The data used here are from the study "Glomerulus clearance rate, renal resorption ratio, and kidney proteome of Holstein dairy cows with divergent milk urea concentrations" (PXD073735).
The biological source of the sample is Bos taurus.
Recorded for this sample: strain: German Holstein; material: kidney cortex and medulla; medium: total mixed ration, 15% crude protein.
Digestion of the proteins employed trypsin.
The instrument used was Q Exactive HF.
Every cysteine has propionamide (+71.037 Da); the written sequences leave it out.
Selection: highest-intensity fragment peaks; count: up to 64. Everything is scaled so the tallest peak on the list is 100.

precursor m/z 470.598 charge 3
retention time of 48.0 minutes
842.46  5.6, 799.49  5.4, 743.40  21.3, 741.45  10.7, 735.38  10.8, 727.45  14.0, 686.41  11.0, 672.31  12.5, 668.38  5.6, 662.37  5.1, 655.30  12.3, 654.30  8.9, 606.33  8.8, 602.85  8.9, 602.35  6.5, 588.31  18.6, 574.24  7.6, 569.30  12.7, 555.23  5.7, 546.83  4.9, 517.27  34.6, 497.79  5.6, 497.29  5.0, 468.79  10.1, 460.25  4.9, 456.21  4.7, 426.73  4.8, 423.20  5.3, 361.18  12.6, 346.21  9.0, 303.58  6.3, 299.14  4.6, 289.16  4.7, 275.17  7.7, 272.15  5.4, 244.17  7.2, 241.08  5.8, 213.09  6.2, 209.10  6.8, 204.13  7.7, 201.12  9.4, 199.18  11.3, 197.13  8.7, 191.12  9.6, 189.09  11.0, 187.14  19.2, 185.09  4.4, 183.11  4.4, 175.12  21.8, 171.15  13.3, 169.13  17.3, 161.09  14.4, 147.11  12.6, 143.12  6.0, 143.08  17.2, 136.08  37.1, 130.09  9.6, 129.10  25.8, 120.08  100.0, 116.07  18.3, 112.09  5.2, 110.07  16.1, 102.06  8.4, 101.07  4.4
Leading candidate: STEVGHLIQVAAGK
Certainty: 0.99
Close rivals: none
Mods: none; Chemical formula: C61H104N18O20; Share of listed intensity explained: 25%; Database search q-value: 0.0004; Protein match: Aldehyde dehydrogenase, mitochondrial (ALDH2, P20000); Location: 266-279; Measured neutral mass: 1408.772 Da; Order not fixed by the main ion series: S1-T2, I8-V10
Assigned peaks:
| m/z | ion |
|---|---|
| 147.11 | y1 |
| 204.13 | y2 |
| 275.17 | y3 |
| 346.21 | y4 |
| 686.41 | y7 |
| 799.49 | y8 |
| 468.79 | y9++ |
| 497.29 | y10++ |
| 546.83 | y11++ |
| 189.09 | b2 |
| 129.10 | y1-H2O |
| 130.09 | y1-NH3 |
| 602.35 | y12-H2O++ |
| 602.85 | y12-NH3++ |
| 456.21 | b5-H2O |
| 161.09 | a2 |
| 101.07 | immonium Q |
| 102.06 | immonium E |
| 110.07 | immonium H |
| 497.79 | y10++ M+1 |